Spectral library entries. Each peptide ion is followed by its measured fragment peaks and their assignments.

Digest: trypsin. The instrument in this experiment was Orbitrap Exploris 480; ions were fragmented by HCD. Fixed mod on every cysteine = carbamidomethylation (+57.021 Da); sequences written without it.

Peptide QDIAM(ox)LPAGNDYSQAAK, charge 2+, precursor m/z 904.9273
100.552[1.7]|100.607[4.2]|100.615[2.6]|100.663[2.3]|101.071[3.5] (a1)|124.616[4.4]|124.727[2.7]|129.102[5.6] (y1-H2O)
130.087[2.2] (y1-NH3)|136.076[2.6] (immonium Y)|147.113[6.2] (y1)|169.097[1.6] (int PA)|171.149[1.6]|175.119[1.6]|199.144[2.3]|202.054[1.5]
204.134[2.8]|216.099[2.0] (a2)|218.150[3.2] (y2)|219.080[5.4] (int AM(ox))|226.083[2.2] (b2-H2O)|233.132[2.8] (int M(ox)L-CO)|244.093[16.1] (b2)|244.165[6.3]
261.126[1.9] (int M(ox)L)|278.154[1.7]|289.187[3.4] (y3)|291.166[2.2]|300.156[2.1]|312.154[2.4]|329.182[2.3] (a3)|332.163[7.4] (int IAM(ox))
339.167[2.8] (b3-H2O)|340.152[5.4] (b3-NH3)|357.177[13.9] (b3)|362.204[2.0]|391.197[3.8]|402.235[7.4]|407.230[1.9]|410.203[2.9] (b4-H2O)
411.188[20.5] (b4-NH3)|417.246[2.1] (y4)|428.214[7.1] (b4)|446.244[7.3]|447.185[3.0]|455.187[2.4] (int PAGND)|462.163[2.5]|494.230[1.8]
496.276[1.6]|504.286[4.9]|511.250[2.4] (b5-CH4SO)|517.281[2.7]|547.256[1.8] (a5)|557.238[5.8] (b5-H2O)|558.224[20.0] (b5-NH3)|560.266[1.7]
561.267[4.9] (y11^2+)|575.249[14.2] (b5)|624.336[6.0] (b6-CH4SO)|642.326[2.1]|643.316[3.1]|660.334[7.1]|667.340[6.7] (y6)|670.328[4.0] (b6-H2O)
671.317[3.0]|688.344[9.9]|752.366[9.0]|782.369[2.4] (y7)|834.430[1.8]|841.467[2.4]|852.429[2.0]|863.930[2.2]
864.425[7.1]|872.919[5.7]|873.438[19.0]|887.427[4.0]|895.930[12.1] (prec-H2O^2+)|896.428[21.4] (prec-H2O^2+ isotope)|953.432[8.8] (y9)|975.422[3.1]
1024.467[4.7] (y10)|1058.527[13.1]|1103.516[3.8] (y11-H2O)|1104.506[5.0]|1121.273[1.5]|1121.522[100.0] (y11)|1124.507[2.1] (b11-H2O)|1180.550[1.8]
1217.603[1.7]|1234.607[15.1] (y12)|1276.643[1.7]|1317.651[2.6] (y13-CH4SO)|1364.648[2.5]|1381.654[5.3]|1388.683[2.6] (y14-CH4SO)|1447.735[1.7]
1452.678[7.1] (y14)|1502.733[1.7]|1518.754[1.9]|1566.733[2.5]
Confidence: confident